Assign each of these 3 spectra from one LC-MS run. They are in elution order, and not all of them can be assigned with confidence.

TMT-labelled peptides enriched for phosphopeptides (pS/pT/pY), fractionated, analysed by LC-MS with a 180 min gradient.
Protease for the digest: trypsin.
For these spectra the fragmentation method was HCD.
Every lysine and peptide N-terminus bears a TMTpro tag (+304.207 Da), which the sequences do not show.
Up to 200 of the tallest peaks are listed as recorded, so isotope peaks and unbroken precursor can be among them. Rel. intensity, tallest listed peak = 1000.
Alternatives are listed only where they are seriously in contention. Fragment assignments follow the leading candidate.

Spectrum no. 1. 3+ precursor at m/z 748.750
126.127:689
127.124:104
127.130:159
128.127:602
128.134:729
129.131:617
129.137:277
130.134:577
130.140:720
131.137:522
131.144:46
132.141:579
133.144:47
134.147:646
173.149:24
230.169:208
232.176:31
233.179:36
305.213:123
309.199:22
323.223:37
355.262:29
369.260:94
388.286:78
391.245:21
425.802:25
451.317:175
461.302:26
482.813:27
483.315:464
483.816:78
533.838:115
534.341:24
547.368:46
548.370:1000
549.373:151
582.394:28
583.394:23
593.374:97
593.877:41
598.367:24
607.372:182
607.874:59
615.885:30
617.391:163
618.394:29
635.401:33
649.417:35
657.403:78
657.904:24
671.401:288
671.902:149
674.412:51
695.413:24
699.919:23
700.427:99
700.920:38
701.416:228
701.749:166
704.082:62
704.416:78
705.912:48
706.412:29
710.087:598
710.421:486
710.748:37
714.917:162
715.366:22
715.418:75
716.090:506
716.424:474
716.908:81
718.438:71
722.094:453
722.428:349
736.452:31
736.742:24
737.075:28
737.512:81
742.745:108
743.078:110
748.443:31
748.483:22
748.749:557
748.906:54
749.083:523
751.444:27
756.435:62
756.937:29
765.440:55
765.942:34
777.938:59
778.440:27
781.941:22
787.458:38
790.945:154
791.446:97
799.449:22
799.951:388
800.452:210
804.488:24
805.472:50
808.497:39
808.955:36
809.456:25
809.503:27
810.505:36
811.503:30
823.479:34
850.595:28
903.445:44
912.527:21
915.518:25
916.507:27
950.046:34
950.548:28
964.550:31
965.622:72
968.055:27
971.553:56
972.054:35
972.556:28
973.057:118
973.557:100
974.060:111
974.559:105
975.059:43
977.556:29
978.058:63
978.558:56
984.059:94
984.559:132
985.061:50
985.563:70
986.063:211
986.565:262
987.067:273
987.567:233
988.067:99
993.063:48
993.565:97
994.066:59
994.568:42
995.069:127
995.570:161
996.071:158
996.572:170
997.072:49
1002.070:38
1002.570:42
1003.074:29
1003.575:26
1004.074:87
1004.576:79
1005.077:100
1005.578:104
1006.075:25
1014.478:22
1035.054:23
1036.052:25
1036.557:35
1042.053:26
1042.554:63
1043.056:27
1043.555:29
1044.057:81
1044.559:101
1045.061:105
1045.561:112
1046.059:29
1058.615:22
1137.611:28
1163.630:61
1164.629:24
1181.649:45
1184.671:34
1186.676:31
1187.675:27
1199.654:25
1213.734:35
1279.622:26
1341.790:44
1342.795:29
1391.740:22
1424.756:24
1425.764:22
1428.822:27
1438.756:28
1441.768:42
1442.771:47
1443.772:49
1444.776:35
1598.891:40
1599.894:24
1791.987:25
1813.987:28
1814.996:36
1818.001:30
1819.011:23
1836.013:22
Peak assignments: 451.317 = y1 +K, 548.370 = y2 +P, 715.366 = y3 +S(ph), 903.445 = y5 +ST, 1279.622 = y8 +TFQ, 737.512 = b1 +K, 369.260 = b1++, 850.595 = b2 +L, 425.802 = b2++, 965.622 = b3 +D, 483.315 = b3++, 533.838 = b4++ +T, 1213.734 = b5 +F, 607.372 = b5++, 1341.790 = b6 +Q, 671.401 = b6++, 1428.822 = b7 +S, 714.917 = b7++, 765.440 = b8++ +T, 617.391 = y3-H3PO4, 309.199 = y3-H3PO4++, 718.438 = y4-H3PO4, 805.472 = y5-H3PO4, 1014.478 = y6-NH3, 1181.649 = y8-H3PO4, 598.367 = b5-H2O++, 705.912 = b7-H2O++, 756.435 = b8-H2O++, 1598.891 = b9-H3PO4, 799.951 = b9-H3PO4++, 716.090 = p-H3PO4+++, 742.745 = p-H2O+++, 748.749 = p+++, 305.213 = intact tag, 126.127 = tag reporter, 127.124 = tag reporter, 127.130 = tag reporter, 128.127 = tag reporter, 128.134 = tag reporter, 129.131 = tag reporter, 129.137 = tag reporter, 130.134 = tag reporter, 130.140 = tag reporter, 131.137 = tag reporter, 131.144 = tag reporter, 132.141 = tag reporter, 133.144 = tag reporter, 134.147 = tag reporter, 483.816 = b3++ iso1, 534.341 = b4++ iso1, 549.373 = y2 iso1, 607.874 = b5++ iso1, 618.394 = y3-H3PO4 iso1, 671.902 = b6++ iso1, 706.412 = b7-H2O++ iso1, 715.418 = b7++ iso1, 716.424 = p-H3PO4+++ iso1, 743.078 = p-H2O+++ iso1, 749.083 = p+++ iso1, 756.937 = b8-H2O++ iso1, 765.942 = b8++ iso1, 800.452 = b9-H3PO4++ iso1, 1342.795 = b6 iso1, 1599.894 = b9-H3PO4 iso1
Ranking: {"KLDTFQSTS(ph)PK": "favoured", "KLDTFQST(ph)SPK": "outside chance", "KLDTFQS(ph)TSPK": "outside chance"}
Too few site-determining ions to place the modification firmly.

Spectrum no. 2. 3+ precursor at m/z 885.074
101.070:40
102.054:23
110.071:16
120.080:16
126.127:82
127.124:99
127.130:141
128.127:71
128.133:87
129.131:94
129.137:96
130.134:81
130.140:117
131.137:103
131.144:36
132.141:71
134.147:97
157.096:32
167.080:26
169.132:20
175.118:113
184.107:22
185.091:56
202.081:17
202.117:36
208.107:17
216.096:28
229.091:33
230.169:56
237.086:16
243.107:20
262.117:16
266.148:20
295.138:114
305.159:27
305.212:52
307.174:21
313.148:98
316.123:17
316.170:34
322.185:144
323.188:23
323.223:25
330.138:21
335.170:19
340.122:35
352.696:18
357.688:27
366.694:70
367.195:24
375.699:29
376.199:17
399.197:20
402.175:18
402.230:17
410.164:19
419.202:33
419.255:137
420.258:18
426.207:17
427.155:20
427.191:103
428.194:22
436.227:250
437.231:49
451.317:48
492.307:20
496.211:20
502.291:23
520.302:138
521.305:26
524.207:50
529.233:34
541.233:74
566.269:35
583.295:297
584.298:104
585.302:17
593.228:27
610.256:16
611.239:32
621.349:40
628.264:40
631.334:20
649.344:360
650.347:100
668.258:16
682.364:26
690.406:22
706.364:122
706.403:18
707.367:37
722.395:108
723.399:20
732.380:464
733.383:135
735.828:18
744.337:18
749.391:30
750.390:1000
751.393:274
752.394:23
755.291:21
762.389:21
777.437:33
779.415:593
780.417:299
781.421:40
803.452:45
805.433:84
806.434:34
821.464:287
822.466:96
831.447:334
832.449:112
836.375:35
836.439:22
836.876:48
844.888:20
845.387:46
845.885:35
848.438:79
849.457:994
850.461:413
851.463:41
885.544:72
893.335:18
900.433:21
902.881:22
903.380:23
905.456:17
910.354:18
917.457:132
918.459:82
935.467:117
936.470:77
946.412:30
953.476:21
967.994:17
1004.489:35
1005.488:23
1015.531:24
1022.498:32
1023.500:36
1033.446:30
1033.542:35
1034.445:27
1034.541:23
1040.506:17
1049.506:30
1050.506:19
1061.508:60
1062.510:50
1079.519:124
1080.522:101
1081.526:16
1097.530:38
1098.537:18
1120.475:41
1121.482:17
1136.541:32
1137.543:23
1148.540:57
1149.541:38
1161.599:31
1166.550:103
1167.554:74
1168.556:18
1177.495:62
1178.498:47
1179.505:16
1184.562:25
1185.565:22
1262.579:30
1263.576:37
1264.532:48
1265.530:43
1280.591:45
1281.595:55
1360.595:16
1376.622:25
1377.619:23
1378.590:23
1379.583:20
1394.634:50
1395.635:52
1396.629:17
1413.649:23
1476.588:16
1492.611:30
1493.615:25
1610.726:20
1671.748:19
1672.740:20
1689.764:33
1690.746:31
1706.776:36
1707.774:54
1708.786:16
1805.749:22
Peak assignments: 175.118 = y1 +R, 322.185 = y2 +F, 436.227 = y3 +N, 583.295 = y4 +F, 682.364 = y5 +V, 779.415 = y6 +P, 946.412 = y7 +S(ph), 1033.446 = y8 +S, 1120.475 = y9 +S, 1177.495 = y10 +G, 1264.532 = y11 +S, 1492.611 = y13 +NN, 902.881 = y16++ +PSQ, 419.255 = b1 +N, 520.302 = b2 +T, 649.344 = b3 +E, 750.390 = b4 +T, 849.457 = b5 +V, 1033.542 = b7 +PS, 1161.599 = b8 +Q, 305.159 = y2-NH3, 419.202 = y3-NH3, 566.269 = y4-NH3, 762.389 = y6-NH3, 848.438 = y7-H3PO4, 935.467 = y8-H3PO4, 1022.498 = y9-H3PO4, 1079.519 = y10-H3PO4, 1166.550 = y11-H3PO4, 1280.591 = y12-H3PO4, 1394.634 = y13-H3PO4, 1706.776 = y16-H3PO4, 502.291 = b2-H2O, 631.334 = b3-H2O, 732.380 = b4-H2O, 831.447 = b5-H2O, 1015.531 = b7-H2O, 492.307 = a2, 621.349 = a3, 722.395 = a4, 821.464 = a5, 157.096 = internal PS-CO, 167.080 = internal PS-H2O, 185.091 = internal PS, 202.081 = internal NS, 216.096 = internal SQ, 229.091 = internal NN, 243.107 = internal QN, 262.117 = internal FN, 295.138 = internal PSQ-H2O, 313.148 = internal PSQ, 316.123 = internal NNS, 330.138 = internal SQN, 427.191 = internal PSQN, 541.233 = internal PSQNN, 628.264 = internal PSQNNS, 101.070 = immonium Q, 102.054 = immonium E, 120.080 = immonium F, 305.212 = intact tag, 126.127 = tag reporter, 127.124 = tag reporter, 127.130 = tag reporter, 128.127 = tag reporter, 128.133 = tag reporter, 129.131 = tag reporter, 129.137 = tag reporter, 130.134 = tag reporter, 130.140 = tag reporter, 131.137 = tag reporter, 131.144 = tag reporter, 132.141 = tag reporter, 134.147 = tag reporter, 323.188 = y2 iso1, 420.258 = b1 iso1, 428.194 = internal PSQN iso1, 437.231 = y3 iso1, 521.305 = b2 iso1, 584.298 = y4 iso1, 585.302 = y4 iso2, 650.347 = b3 iso1, 723.399 = a4 iso1, 733.383 = b4-H2O iso1, 751.393 = b4 iso1, 752.394 = b4 iso2, 780.417 = y6 iso1, 781.421 = y6 iso2, 822.466 = a5 iso1, 832.449 = b5-H2O iso1, 850.461 = b5 iso1, 851.463 = b5 iso2, 903.380 = y16++ iso1, 936.470 = y8-H3PO4 iso1, 1023.500 = y9-H3PO4 iso1, 1034.445 = y8 iso1, 1034.541 = b7 iso1, 1080.522 = y10-H3PO4 iso1, 1081.526 = y10-H3PO4 iso2, 1121.482 = y9 iso1, 1167.554 = y11-H3PO4 iso1, 1168.556 = y11-H3PO4 iso2, 1178.498 = y10 iso1, 1179.505 = y10 iso2, 1265.530 = y11 iso1, 1281.595 = y12-H3PO4 iso1, 1395.635 = y13-H3PO4 iso1, 1396.629 = y13-H3PO4 iso2, 1493.615 = y13 iso1, 1707.774 = y16-H3PO4 iso1, 1708.786 = y16-H3PO4 iso2
Ranking: {"NTETVPSQNNSGSSS(ph)PVFNFR": "secure"}

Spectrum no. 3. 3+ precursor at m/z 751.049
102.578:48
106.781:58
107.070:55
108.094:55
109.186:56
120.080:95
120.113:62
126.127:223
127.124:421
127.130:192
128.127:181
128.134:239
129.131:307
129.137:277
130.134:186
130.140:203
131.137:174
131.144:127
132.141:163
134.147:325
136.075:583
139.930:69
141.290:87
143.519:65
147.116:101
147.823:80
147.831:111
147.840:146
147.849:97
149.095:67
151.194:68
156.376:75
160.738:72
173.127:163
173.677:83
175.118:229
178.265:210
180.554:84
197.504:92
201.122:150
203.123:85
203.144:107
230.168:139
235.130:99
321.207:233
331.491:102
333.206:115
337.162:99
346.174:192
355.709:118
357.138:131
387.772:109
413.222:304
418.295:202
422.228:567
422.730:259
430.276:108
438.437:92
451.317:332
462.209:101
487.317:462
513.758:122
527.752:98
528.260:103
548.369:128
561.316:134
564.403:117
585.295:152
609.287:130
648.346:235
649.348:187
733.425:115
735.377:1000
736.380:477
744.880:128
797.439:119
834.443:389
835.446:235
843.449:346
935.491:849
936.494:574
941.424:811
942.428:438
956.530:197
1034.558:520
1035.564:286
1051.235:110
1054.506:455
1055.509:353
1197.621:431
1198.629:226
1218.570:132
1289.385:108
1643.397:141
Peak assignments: 175.118 = y1 +R, 430.276 = y4 +ALA, 561.316 = y5 +M, 648.346 = y6 +S, 735.377 = y7 +S, 834.443 = y8 +V, 935.491 = y9 +T, 1034.558 = y10 +V, 1197.621 = y11 +Y, 418.295 = b1 +L, 585.295 = b2 +S(ph), 941.424 = b6, 1054.506 = b7 +I, 487.317 = b2-H3PO4, 843.449 = b6-H3PO4, 956.530 = b7-H3PO4, 173.127 = internal VT-CO, 201.122 = internal VT, 357.138 = internal PGSD, 136.075 = immonium Y, 126.127 = tag reporter, 127.124 = tag reporter, 127.130 = tag reporter, 128.127 = tag reporter, 128.134 = tag reporter, 129.131 = tag reporter, 129.137 = tag reporter, 130.134 = tag reporter, 130.140 = tag reporter, 131.137 = tag reporter, 131.144 = tag reporter, 132.141 = tag reporter, 134.147 = tag reporter, 649.348 = y6 iso1, 736.380 = y7 iso1, 835.446 = y8 iso1, 936.494 = y9 iso1, 942.428 = b6 iso1, 1035.564 = y10 iso1, 1055.509 = b7 iso1, 1198.629 = y11 iso1
Ranking: {"LS(ph)PGSDIYVTVSSMALAR": "secure"}